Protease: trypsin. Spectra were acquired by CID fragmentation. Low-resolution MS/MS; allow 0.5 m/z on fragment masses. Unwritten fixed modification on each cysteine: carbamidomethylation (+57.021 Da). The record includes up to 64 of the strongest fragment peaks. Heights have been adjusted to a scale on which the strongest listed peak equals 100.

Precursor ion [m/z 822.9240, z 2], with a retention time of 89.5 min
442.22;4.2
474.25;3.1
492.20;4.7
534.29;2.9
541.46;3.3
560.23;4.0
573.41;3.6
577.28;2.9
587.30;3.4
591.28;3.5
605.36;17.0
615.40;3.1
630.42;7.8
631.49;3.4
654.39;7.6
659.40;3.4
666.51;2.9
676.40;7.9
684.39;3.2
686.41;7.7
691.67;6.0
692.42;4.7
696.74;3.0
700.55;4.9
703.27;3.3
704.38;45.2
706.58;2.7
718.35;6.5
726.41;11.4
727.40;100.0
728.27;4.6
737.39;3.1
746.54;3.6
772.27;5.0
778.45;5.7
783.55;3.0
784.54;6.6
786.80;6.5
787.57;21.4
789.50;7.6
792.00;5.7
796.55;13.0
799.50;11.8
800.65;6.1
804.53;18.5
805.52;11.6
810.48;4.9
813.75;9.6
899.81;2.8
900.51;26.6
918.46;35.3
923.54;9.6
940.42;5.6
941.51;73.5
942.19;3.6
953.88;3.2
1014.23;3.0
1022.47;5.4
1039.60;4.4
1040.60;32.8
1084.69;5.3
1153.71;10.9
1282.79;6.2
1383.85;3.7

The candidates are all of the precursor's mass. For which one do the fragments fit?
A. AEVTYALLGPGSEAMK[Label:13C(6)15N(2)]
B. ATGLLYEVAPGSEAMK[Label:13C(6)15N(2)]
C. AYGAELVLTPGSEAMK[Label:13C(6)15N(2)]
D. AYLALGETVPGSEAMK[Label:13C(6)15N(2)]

Option C. Number of matched b and y ions: 7 for A, 5 for B, 13 for C and 6 for D.

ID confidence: high, 99%
Identified fragments: b5-H2O (474.25), b5 (492.20), y5 (573.41), b6-H2O (587.30), b6 (605.36), y6 (630.42), y6 isotope (631.49), a7 (676.40), b7-H2O (686.41), b7 (704.38), y7 (727.40), y7 isotope (728.27), y15++ (787.57), a8 (789.50), b8-H2O (799.50), b8-H2O isotope (800.65), y8-H2O (810.48), precursor-H2O++ (813.75), b9-H2O (900.51), b9 (918.46), y9-H2O (923.54), y9 (941.51), y10 (1040.60), y11 (1153.71), y12 (1282.79)